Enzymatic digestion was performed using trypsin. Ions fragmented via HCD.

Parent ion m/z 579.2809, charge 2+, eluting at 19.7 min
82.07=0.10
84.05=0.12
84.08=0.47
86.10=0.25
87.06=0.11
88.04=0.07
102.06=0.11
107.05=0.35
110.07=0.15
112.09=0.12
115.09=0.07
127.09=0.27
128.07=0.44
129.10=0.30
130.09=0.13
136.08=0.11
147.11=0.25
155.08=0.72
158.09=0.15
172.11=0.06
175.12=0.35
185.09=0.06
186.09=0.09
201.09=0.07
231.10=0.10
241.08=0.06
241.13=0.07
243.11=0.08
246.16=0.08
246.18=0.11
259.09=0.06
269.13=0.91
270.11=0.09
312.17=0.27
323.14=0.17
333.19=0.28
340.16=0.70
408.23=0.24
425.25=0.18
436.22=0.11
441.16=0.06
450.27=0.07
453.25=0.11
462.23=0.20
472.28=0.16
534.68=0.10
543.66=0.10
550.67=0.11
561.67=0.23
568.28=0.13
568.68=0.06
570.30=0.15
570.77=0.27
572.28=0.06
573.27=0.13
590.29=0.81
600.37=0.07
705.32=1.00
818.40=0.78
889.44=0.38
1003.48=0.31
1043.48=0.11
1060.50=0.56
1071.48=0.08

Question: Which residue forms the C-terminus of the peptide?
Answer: R (arginine).

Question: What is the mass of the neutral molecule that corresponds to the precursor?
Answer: Applying (m/z − 1.00728) × 2 yields 1156.547 Da.

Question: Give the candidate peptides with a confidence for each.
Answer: {"PGNALDQESAR": "99%"}

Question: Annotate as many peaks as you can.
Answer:
84.05 → E-H2O immonium
86.10 → L/I immonium
87.06 → N immonium
88.04 → D immonium
102.06 → E immonium
112.09 → R-NH3 immonium
127.09 → a2
155.08 → b2
158.09 → y1-NH3
175.12 → y1
186.09 → internal NA
241.13 → a3
243.11 → internal GNA
246.16 → y2
269.13 → b3
312.17 → a4
323.14 → b4-NH3
333.19 → y3
340.16 → b4
425.25 → a5
436.22 → b5-NH3
453.25 → b5
462.23 → y4
568.28 → b6
570.77 → prec-NH3++
572.28 → y5-H2O
573.27 → y5-NH3
590.29 → y5
705.32 → y6
818.40 → y7
889.44 → y8
1003.48 → y9
1043.48 → y10-NH3
1060.50 → y10